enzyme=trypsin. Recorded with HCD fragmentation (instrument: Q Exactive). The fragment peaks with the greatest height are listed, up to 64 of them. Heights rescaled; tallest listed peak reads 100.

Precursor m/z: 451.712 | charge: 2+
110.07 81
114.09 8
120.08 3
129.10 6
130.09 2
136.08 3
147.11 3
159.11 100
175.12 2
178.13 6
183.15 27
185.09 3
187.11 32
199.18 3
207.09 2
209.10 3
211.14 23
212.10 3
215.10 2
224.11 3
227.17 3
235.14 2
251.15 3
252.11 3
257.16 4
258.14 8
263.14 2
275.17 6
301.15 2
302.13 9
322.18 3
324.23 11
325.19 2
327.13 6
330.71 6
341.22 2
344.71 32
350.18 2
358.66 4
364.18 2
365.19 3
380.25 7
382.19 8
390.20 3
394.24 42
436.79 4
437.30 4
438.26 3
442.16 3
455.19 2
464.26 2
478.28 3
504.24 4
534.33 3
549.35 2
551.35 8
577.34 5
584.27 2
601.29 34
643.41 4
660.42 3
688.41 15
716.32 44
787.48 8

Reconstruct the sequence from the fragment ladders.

From precursor m/z 451.712 and charge 2+, the neutral mass comes to 901.409 Da.

y ions: C-terminus first, starting mass water plus a proton (19.018):
y1 147.11: +128.09 = K
y2 275.17: +128.06 = Q
y3 390.20: +115.03 = D
y4 504.24: +114.04 = N
y5 601.29: +97.05 = P
y6 716.32: +115.03 = D
Last y ion to MH+: 186.10 = a gap (could be W, or S + V, in either order)

We read the b series from the N-terminus, starting from a proton (1.007):
b2 187.11: +186.10 = a gap (could be S + V, in either order)
b3 302.13: +115.02 = D

That gives [186.10 Da]DPNDQK; these steps do not settle the rest.

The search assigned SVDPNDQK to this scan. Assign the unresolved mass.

- SV: calculated 186.100, observed 186.10
The whole peptide comes to 901.414 Da, against 901.409 measured.

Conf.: near certain
Fragment ions: 129.10 -> y1-H2O, 130.09 -> y1-NH3, 147.11 -> y1, 159.11 -> a2, 187.11 -> b2, 257.16 -> y2-H2O, 258.14 -> y2-NH3, 275.17 -> y2, 301.15 -> y5^2+, 302.13 -> b3, 327.13 -> int(DPN), 358.66 -> y6^2+, 390.20 -> y3, 442.16 -> int(DPND), 455.19 -> int(PNDQ), 504.24 -> y4, 584.27 -> y5-NH3, 601.29 -> y5, 716.32 -> y6